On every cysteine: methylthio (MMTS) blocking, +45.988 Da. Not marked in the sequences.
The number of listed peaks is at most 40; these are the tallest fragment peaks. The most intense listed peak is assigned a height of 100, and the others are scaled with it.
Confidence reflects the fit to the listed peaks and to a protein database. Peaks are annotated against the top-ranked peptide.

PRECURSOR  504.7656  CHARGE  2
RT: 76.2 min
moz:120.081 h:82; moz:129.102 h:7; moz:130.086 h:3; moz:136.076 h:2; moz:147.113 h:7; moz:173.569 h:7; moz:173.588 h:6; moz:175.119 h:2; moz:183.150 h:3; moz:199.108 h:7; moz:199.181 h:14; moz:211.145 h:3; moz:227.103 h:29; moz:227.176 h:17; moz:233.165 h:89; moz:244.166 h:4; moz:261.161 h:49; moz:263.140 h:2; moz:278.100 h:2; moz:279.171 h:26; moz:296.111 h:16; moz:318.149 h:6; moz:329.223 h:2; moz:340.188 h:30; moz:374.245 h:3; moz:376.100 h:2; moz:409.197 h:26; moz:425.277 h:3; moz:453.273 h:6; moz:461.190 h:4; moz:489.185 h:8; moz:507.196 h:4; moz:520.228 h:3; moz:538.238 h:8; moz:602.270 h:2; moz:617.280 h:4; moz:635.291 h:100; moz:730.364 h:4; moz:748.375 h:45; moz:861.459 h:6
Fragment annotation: 120.08 is Imm-F, 129.10 is y1-H2O+, 130.09 is y1-NH3+, 147.11 is y1+, 183.15 is int IP-CO, 199.11 is int PE-CO, 199.18 is int LI-CO, 211.15 is int IP, 227.10 is int PE, 227.18 is int LI, 233.17 is a2+, 261.16 is b2+, 278.10 is y2-H2O+, 296.11 is y2+, 318.15 is y5++, 340.19 is int IPE, 374.25 is b3+, 409.20 is y3+, 453.27 is int LIPE, 489.19 is int PELC, 520.23 is y4-H2O+, 538.24 is y4+, 617.28 is y5-H2O+, 635.29 is y5+, 730.36 is y6-H2O+, 748.38 is y6+, 861.46 is y7+
Plausible peptides:
1. FLIPELCK (99%)
Chemical formula: C47H77N9O11S2; Explained intensity: 90%; Bonds covered: 7 of 7; From protein: Methylthioribulose-1-phosphate dehydratase (Apip, Q9WVQ5)

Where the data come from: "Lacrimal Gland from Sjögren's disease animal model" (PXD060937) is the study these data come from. The origin of the sample is Mus musculus. The sample: material: lacrimal gland; strain: BALB/c; health: healthy control; time: 38 weeks of age; extract: urea lysate, S-Trap tryptic digest. The sample was digested using trypsin. Data were collected with HCD fragmentation on Orbitrap Fusion ETD.